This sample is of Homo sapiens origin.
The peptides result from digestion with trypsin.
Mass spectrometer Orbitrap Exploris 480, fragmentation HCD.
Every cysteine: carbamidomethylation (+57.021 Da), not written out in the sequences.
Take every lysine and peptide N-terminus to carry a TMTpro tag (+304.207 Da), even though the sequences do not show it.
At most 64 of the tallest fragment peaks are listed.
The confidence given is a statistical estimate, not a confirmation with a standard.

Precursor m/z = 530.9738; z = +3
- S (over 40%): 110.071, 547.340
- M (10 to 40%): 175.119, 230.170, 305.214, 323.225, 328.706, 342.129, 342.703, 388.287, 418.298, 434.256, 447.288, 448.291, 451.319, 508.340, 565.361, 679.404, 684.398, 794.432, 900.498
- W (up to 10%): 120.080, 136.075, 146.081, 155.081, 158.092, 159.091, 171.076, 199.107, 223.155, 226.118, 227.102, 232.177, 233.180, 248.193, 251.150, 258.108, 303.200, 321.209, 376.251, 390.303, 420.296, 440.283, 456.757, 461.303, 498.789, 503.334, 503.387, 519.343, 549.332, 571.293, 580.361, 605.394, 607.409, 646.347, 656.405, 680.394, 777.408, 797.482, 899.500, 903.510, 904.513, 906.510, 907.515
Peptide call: ELHLDNNK (very strong, 99%)
Chemical formula: C57[13C]14H117N15[15N]4O21
Theoretical neutral mass: 1589.9023 Da
Mass error: -1.7 ppm
Cleavages seen: 7 of 7
Neutral mass: 1589.900 Da
Peak identities: 110.07 (immonium H); 223.16 (internal-LH-CO); 251.15 (internal-LH); 305.21 (cleaved tag); 342.70 (b3++); 434.26 (b1+); 451.32 (y1+); 456.76 (b5++); 519.34 (a2+); 547.34 (b2+); 565.36 (y2+); 656.41 (a3+); 679.40 (y3+); 684.40 (b3+); 777.41 (y4-NH3+); 794.43 (y4+); 797.48 (b4+); 907.52 (y5+)